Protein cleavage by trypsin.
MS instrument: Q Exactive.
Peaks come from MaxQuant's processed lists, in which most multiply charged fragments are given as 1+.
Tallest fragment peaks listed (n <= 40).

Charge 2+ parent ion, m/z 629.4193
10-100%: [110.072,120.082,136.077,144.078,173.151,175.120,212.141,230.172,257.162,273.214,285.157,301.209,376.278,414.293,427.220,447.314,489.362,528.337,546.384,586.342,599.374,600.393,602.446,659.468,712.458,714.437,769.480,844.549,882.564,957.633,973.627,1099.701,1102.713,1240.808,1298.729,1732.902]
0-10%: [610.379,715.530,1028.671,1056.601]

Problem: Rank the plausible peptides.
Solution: [+229.1629]-ALNALGIK[+229.1629] (0.99)

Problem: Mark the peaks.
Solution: 376.278 y1, 489.362 y2, 546.384 y3, 659.468 y4, 844.549 y6, 957.633 y7, 301.209 b1, 414.293 b2, 528.337 b3, 599.374 b4, 712.458 b5, 769.480 b6, 882.564 b7, 273.214 a1, 230.172 intact tag